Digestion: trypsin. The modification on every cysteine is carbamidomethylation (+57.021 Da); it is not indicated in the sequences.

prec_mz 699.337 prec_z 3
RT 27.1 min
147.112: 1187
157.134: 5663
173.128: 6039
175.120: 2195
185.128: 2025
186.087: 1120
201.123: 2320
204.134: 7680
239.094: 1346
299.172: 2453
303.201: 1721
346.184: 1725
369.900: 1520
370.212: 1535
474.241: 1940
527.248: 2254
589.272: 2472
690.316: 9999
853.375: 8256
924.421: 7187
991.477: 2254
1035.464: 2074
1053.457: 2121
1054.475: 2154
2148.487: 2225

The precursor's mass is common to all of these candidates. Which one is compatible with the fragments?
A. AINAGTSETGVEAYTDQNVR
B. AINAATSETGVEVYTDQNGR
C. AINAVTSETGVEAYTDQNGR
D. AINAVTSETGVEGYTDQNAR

Option: C; peptide: AINAVTSETGVEAYTDQNGR. Per candidate, the matched b and y ions number 4 for A, 9 for B, 11 for C and 6 for D.

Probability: 99%
What each peak is: a2 = 157.134; internal VT-CO = 173.128; y1 = 175.120; b2 = 185.128; internal NA = 186.087; internal VT = 201.123; b3 = 299.172; y3 = 346.184; b4 = 370.212; y4 = 474.241; y5 = 589.272; y6 = 690.316; y7 = 853.375; y8 = 924.421; y9-H2O = 1035.464; y9 = 1053.457